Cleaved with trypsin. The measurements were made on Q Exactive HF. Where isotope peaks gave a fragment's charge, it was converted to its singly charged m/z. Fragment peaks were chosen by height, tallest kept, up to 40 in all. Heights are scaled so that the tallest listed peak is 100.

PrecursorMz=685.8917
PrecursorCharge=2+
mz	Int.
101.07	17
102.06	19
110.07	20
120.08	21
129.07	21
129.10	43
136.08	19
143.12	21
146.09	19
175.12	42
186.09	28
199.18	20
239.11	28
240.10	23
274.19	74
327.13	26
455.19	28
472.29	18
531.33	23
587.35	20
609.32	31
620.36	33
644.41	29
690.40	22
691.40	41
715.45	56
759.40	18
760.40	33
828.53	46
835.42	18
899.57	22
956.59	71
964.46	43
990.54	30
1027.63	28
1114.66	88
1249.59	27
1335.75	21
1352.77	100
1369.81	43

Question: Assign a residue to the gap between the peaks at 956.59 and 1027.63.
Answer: Gap: 71.04 | Match: alanine (A) | Residue mass: 71.04

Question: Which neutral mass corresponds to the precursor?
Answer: 1369.769 Da. Working: subtract the proton mass 1.00728 from the m/z, then multiply by 2.

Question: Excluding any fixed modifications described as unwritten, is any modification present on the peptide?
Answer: No, none.

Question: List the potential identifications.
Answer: QQSAGALALATALR
Reliability: 0.99

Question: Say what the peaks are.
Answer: 175.12 is y1 +R; 531.33 is y5; 644.41 is y6 +L; 715.45 is y7 +A; 828.53 is y8 +L; 899.57 is y9 +A; 956.59 is y10 +G; 1027.63 is y11 +A; 1114.66 is y12 +S; 239.11 is b2-H2O; 240.10 is b2-NH3; 327.13 is b3-NH3; 455.19 is b5-NH3; 101.07 is a1

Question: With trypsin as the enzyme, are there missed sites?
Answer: It has none.

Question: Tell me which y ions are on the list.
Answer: y1, y5, y6, y7, y8, y9, y10, y11 and y12.